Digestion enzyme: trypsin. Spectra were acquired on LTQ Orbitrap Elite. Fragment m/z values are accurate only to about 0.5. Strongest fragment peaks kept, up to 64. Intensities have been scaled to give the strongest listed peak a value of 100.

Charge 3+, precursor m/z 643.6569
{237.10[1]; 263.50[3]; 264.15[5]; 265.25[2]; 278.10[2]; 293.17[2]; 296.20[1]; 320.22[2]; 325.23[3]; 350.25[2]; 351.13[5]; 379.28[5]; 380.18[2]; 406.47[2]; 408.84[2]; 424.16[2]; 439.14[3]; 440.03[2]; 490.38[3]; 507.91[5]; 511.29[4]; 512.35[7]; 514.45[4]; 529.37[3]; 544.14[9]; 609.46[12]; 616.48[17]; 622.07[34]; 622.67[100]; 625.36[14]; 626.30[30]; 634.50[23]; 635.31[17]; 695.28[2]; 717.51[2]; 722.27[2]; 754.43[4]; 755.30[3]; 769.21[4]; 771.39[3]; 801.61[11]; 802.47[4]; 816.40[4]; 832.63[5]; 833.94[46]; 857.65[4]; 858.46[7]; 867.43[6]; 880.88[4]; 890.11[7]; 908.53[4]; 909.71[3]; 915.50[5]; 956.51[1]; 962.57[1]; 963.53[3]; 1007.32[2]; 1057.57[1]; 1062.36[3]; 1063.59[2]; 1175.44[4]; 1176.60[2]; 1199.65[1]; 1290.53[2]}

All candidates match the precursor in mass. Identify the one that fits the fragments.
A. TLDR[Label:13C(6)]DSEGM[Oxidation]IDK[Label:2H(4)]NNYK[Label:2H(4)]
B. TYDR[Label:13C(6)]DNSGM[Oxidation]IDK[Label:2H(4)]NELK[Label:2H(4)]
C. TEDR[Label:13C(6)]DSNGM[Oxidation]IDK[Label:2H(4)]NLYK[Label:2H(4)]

B - TYDR[Label:13C(6)]DNSGM[Oxidation]IDK[Label:2H(4)]NELK[Label:2H(4)]. Totals of matched b and y ions: 4 for A, 16 for B and 5 for C.

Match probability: 0.99
Marked peaks:
264.15	y2
754.43	y6
867.43	y7
507.91	y8^2
771.39	b6
858.46	b7
915.50	b8
1062.36	b9
1175.44	b10
1290.53	b11
890.11	b15^2
1176.60	b10 M+1